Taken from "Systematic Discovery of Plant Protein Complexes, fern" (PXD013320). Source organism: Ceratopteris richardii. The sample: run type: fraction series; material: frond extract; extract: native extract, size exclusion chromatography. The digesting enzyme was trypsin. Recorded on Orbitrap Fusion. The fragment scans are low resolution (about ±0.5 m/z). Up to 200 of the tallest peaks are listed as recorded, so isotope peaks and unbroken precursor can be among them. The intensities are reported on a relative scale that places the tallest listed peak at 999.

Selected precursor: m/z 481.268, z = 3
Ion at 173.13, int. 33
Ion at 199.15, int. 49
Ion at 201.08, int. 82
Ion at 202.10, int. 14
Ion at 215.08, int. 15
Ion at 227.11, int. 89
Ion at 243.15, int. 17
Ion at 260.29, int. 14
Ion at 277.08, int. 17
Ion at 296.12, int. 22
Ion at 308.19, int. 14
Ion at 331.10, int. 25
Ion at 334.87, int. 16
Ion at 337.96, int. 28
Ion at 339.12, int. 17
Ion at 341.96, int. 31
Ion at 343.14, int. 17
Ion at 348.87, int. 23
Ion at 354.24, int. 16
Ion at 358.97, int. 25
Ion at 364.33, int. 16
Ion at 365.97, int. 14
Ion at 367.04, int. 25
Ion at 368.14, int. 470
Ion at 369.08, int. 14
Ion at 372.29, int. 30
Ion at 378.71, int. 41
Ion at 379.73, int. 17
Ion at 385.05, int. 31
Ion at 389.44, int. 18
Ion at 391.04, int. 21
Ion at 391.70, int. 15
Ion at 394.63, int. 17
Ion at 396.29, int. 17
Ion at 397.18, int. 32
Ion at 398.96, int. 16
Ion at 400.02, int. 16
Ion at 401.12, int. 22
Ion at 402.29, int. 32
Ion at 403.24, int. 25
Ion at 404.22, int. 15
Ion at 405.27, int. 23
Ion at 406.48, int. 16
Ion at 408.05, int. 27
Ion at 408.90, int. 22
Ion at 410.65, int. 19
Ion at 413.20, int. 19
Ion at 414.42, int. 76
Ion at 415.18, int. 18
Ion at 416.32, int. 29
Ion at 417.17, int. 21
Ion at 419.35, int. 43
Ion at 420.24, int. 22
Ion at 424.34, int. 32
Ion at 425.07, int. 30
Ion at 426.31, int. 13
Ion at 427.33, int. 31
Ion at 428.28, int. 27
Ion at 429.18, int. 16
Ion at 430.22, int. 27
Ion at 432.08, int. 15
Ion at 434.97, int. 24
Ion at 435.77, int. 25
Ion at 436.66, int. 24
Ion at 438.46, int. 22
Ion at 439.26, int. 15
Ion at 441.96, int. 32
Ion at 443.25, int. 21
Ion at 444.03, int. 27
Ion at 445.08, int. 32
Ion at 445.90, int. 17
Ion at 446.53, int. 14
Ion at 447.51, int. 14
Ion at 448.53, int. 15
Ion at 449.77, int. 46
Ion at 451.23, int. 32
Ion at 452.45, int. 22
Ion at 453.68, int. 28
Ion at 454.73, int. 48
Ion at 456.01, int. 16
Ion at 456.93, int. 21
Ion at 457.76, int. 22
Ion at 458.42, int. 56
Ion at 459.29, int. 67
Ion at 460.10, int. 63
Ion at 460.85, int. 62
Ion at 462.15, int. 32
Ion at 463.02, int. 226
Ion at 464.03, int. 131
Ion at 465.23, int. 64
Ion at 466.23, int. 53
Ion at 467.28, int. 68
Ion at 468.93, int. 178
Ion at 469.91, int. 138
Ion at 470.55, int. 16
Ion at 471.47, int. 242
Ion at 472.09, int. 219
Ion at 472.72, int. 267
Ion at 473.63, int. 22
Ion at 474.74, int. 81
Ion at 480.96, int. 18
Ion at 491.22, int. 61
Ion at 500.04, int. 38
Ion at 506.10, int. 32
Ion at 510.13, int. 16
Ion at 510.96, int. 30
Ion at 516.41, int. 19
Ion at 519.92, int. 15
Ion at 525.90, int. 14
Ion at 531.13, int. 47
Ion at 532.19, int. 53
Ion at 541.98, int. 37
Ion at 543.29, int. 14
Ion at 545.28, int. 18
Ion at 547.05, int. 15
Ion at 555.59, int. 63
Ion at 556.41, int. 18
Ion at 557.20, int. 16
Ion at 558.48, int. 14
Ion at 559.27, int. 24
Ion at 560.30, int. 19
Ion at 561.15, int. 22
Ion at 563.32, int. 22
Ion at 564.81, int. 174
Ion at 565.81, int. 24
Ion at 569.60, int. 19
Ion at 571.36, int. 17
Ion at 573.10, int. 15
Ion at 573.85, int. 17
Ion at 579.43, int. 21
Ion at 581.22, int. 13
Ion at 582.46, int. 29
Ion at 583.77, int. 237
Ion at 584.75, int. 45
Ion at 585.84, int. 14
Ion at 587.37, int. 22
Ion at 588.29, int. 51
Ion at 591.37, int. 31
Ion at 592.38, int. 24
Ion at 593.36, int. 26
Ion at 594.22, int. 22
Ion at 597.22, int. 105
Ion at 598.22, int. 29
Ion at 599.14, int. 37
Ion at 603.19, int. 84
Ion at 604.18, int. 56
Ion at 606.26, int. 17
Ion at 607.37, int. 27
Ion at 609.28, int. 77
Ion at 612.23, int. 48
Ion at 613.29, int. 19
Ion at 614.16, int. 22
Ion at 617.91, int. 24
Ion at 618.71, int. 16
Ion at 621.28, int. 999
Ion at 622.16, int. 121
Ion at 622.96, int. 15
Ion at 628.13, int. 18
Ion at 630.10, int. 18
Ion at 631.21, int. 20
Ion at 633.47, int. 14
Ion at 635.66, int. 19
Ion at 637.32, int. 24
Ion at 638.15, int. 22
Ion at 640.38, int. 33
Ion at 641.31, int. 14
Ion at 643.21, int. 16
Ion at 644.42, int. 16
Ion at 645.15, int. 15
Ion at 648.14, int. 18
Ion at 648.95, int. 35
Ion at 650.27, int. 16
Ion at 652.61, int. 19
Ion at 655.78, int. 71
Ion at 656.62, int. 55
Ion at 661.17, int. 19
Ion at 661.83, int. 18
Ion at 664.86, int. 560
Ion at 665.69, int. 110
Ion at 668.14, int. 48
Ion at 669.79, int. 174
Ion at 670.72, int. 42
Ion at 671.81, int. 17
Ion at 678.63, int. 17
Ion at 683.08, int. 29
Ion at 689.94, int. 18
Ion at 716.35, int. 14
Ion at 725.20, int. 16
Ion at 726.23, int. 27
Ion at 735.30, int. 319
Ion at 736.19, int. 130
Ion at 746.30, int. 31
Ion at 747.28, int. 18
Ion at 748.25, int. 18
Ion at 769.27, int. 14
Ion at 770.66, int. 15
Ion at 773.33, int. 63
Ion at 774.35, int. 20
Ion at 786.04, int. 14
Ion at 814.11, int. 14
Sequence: LSLEETTASLHLK
Probability correct: 0.99
Molecular formula: C63H108N16O22
Calculated mass: 1440.7824 Da
Intensity explained: 20%
Protein: Water stress and hypersensitive response domain-containing protein (KP509_26G027600, A0A8T2RJ72)
Protein's organism: Ceratopteris richardii
Measured neutral mass: 1440.782 Da
Matched peaks: 597.22 y5+, 564.81 y10++, 621.28 y11++, 664.86 y12++, 201.08 b2+, 443.25 b4+, 598.22 y5+ iso1